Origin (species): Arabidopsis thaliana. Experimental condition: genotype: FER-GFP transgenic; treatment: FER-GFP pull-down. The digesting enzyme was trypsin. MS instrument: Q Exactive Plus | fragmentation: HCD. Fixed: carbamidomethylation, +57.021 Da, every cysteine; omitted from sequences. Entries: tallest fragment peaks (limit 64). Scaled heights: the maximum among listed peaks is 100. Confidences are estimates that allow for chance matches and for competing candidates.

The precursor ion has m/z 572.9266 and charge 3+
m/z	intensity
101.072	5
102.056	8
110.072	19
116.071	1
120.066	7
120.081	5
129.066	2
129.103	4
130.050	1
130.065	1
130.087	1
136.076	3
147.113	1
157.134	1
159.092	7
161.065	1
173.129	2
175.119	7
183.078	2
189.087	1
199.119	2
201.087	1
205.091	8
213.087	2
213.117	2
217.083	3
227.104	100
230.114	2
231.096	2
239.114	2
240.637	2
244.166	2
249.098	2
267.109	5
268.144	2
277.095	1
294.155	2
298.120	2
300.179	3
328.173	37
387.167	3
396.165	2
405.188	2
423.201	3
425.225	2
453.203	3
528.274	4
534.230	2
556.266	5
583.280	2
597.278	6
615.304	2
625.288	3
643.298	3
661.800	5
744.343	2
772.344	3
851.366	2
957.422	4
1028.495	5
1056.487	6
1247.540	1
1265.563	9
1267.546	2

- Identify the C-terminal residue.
  T = threonine.

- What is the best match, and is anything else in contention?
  {"RGNPMSEQGVHEFQT": "highly likely"}

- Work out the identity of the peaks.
  120.066 is y1, 328.173 is b3, 425.225 is b4, 213.117 is b4^2+, 556.266 is b5, 643.298 is b6, 772.344 is b7, 957.422 is b9, 1056.487 is b10, 597.278 is b11^2+, 661.800 is b12^2+, 102.056 is y1-H2O, 230.114 is y2-H2O, 231.096 is y2-NH3, 625.288 is b6-H2O, 300.179 is a3, 528.274 is a5, 615.304 is a6, 744.343 is a7, 1028.495 is a10, 294.155 is internal GVH, 423.201 is internal GVHE, 101.072 is immonium Q, 110.072 is immonium H, 120.081 is immonium F

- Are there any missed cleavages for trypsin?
  1 missed: after R1.

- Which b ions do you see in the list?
  b3, b4, b5, b6, b7, b9, b10, b11 and b12.